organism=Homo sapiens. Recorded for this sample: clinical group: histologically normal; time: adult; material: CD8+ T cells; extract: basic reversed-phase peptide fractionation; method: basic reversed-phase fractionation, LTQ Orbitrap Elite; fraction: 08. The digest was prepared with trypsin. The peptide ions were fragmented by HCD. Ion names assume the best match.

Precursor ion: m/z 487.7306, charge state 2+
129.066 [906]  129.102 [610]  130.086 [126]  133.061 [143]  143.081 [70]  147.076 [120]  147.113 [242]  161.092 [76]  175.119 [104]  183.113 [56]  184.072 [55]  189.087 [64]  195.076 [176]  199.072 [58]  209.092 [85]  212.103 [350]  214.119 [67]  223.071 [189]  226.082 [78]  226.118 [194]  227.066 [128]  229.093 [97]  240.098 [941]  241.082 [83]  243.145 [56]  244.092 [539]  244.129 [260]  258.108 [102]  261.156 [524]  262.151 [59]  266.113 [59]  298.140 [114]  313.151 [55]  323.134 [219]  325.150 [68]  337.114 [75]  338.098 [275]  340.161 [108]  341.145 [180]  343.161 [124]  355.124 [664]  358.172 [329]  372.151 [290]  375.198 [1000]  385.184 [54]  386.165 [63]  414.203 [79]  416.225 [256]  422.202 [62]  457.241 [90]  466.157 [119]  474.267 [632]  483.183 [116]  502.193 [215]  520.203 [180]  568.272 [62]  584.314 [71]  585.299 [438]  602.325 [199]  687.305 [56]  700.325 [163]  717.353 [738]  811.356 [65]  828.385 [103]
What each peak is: y1-H2O = 129.102, y1-NH3 = 130.086, y1 = 147.113, VN internal = 214.119, NN internal = 229.093, b2-H2O = 240.098, b2-NH3 = 241.082, y2-H2O = 243.145, QD internal = 244.092, y2-NH3 = 244.129, b2 = 258.108, y2 = 261.156, DQV internal = 343.161, b3-H2O = 355.124, y3-NH3 = 358.172, QDQ internal = 372.151, y3 = 375.198, y7-H2O^2+ = 414.203, y4-NH3 = 457.241, y4 = 474.267, b4-H2O = 483.183, y5-NH3 = 585.299, y5 = 602.325, y6-NH3 = 700.325, y6 = 717.353, y7-NH3 = 828.385
Suggested sequence: EQDQVNNK
Reliability: 0.99
PTMs: none; Monoisotopic mass: 973.4465 Da; Share of listed intensity explained: 62%; Organism: Homo sapiens; Neutral mass: 973.447 Da; Residues the ladder does not order: E1-Q2